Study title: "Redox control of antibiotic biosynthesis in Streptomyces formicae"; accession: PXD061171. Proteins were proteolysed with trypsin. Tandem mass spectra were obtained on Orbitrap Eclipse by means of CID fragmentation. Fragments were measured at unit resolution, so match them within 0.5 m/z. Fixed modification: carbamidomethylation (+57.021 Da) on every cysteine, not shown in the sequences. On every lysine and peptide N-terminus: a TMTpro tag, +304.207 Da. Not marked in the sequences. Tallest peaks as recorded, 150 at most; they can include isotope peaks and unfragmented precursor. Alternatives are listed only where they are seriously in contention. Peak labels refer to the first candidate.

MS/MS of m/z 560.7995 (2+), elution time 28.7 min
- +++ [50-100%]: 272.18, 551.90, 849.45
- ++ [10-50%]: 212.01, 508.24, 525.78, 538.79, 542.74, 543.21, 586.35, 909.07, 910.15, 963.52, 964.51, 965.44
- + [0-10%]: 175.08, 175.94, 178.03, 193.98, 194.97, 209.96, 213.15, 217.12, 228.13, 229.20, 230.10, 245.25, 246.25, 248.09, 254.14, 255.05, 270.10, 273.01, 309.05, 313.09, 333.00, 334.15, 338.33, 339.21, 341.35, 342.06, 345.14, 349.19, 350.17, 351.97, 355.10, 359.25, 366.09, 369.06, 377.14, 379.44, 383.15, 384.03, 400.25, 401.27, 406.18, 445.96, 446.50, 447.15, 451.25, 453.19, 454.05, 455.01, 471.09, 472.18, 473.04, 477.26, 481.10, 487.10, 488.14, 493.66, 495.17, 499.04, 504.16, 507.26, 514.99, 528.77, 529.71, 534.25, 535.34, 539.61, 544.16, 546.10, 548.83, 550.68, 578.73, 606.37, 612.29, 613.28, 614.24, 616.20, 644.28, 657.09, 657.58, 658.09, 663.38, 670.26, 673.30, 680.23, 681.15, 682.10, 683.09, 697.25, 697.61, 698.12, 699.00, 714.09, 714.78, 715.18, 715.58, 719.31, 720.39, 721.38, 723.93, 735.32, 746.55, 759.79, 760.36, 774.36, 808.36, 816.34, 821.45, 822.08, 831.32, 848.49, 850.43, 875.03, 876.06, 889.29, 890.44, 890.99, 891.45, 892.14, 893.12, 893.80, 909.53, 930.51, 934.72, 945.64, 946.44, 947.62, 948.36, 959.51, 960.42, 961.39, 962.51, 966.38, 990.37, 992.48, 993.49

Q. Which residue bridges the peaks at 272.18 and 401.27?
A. The peaks are 129.09 apart, matching glutamate (E) with residue mass 129.04.

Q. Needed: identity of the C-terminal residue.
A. Arginine (R).

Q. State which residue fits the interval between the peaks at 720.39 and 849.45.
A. The step is 129.06; glutamate (E) has residue mass 129.04 and matches it.

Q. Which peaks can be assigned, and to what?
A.
mz,ion
175.08,y1
272.18,y2
401.27,y3
586.35,y6
406.18,b1
535.34,b2
606.37,b3
663.38,b4
720.39,b5
849.45,b6
946.44,b7
507.26,a2
551.90,precursor-H2O²⁺
721.38,b5 isotope
850.43,b6 isotope
947.62,b7 isotope

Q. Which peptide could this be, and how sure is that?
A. TEAGGEPR
How sure: 99%
Could also be: none close

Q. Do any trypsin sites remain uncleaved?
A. No missed sites.

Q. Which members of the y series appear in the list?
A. y1, y2, y3 and y6.

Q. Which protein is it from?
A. Two-component system response regulator (KY5_3797, A0A291QBI1), residues 222 to 229.